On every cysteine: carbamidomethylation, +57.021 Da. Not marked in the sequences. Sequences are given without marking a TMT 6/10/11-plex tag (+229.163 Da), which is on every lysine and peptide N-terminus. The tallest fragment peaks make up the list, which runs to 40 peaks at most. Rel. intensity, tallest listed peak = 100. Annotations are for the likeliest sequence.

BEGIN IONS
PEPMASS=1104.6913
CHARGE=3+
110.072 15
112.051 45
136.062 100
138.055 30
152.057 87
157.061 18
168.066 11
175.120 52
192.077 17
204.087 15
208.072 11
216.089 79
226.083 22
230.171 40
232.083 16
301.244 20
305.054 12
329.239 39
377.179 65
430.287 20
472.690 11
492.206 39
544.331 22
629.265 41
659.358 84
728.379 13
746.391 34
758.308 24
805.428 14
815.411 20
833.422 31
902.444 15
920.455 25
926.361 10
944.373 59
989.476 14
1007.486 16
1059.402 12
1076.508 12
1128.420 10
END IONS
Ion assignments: y1 at 175.12 | y3 at 377.18 | y4 at 492.21 | y5 at 629.27 | y6 at 758.31 | y8 at 944.37 | y8(2+) at 472.69 | y9 at 1059.40 | b1 at 329.24 | b2 at 430.29 | b3 at 544.33 | b4 at 659.36 | b5 at 746.39 | b6 at 833.42 | b7 at 920.46 | y8-H2O at 926.36 | y10-H3PO4 at 1128.42 | b5-H2O at 728.38 | b6-H2O at 815.41 | b7-H2O at 902.44 | b8-H3PO4 at 989.48 | a1 at 301.24 | a6 at 805.43 | Imm-H at 110.07 | tag ion at 230.17
Peptide call: VTNDSSSS[Phospho]S[Phospho]SSSSSDS[Phospho]DS[Phospho]DGEEHDSDR
Confidence in the match: speculative
Other possibilities: VTNDSSSS[Phospho]S[Phospho]SSSSS[Phospho]DSDS[Phospho]DGEEHDSDR (speculative); VTNDSSSS[Phospho]S[Phospho]S[Phospho]SSSSDSDS[Phospho]DGEEHDSDR (speculative); VTNDSSSS[Phospho]S[Phospho]SSS[Phospho]SSDSDS[Phospho]DGEEHDSDR (speculative)
Positional isomers that this scan does not fully resolve.
Observed mass: 3311.052 Da

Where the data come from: This one is from Mus musculus. Sample details: strain: C57BL/6J; material: pancreatic islets.